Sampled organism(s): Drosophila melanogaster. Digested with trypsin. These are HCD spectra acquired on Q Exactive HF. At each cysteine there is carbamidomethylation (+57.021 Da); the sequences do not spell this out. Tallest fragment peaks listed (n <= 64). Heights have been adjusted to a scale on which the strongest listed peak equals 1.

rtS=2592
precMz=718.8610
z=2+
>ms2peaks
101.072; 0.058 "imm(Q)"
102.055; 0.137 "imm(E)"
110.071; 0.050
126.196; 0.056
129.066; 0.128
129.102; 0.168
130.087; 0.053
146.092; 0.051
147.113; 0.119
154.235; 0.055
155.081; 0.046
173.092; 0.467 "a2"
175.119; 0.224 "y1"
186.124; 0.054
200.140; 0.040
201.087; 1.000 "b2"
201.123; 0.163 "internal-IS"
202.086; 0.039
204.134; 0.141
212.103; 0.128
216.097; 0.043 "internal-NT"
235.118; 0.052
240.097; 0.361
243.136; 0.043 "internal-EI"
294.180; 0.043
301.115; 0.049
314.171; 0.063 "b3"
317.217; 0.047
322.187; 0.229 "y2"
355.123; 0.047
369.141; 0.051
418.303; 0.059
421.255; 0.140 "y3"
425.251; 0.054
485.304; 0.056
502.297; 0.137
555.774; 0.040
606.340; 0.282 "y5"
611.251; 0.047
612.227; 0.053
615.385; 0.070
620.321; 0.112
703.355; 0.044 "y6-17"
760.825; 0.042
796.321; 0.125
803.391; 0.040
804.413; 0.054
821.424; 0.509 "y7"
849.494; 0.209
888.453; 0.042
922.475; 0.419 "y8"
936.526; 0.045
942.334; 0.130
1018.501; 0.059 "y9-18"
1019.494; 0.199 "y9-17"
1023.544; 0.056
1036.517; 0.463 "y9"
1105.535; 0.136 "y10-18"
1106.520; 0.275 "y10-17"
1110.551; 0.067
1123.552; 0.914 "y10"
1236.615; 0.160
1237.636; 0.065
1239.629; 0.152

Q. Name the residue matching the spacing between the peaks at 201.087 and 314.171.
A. The spacing of 113.084 matches leucine or isoleucine (L/I), whose residue mass is 113.084.

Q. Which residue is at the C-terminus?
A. Arginine (R)

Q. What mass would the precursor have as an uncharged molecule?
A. Using (m/z − 1.00728) × 2, the mass is 1435.707 Da.

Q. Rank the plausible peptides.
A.
* AEISNTTNGQVFR: almost certain, 99%

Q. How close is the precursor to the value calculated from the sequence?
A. The m/z should be 718.8601 in theory, so the error is +1.3 ppm.